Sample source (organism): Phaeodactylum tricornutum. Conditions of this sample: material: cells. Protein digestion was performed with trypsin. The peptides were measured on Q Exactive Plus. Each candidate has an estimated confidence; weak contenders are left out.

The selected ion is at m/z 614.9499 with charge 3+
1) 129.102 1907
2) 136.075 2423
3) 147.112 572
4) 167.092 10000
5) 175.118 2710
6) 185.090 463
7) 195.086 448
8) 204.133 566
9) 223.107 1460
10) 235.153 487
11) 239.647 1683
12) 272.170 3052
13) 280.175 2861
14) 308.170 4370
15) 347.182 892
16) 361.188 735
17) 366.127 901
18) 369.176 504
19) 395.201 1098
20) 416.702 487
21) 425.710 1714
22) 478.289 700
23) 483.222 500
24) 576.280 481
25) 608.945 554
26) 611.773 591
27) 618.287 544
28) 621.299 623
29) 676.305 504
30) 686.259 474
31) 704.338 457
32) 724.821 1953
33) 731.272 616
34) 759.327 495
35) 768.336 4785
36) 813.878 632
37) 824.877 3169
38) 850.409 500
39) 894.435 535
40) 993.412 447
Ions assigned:
mz,ion
175.118,y1 +R
478.289,y3 +FR
239.647,y3^2
361.188,y5^2 +QD
850.409,y6 +E
425.710,y6^2
483.222,y7^2 +D
611.773,y9^2 +QE
724.821,y11^2 +PE
768.336,y12^2 +S
824.877,y13^2 +L
308.170,b2 +H[Carbamidomethyl]L
395.201,b3 +S
621.299,b5 +PE
993.412,b8 +QED
576.280,y4-17
704.338,y5-17
416.702,y6-18^2
759.327,y12-18^2
167.092,a1
280.175,a2
608.945,p-18^3
185.090,int. SP
Top hit: H[Carbamidomethyl]LSPEQEDEQDFRR
Estimated probability: 55%
Close rivals: [Carbamidomethyl]-HLSPEQEDEQDFRR 35%
Protein match: Uncharacterized protein (PHATRDRAFT_26635, B7FV45)
Protein positions: 224-237
Observed mass: 1841.828 Da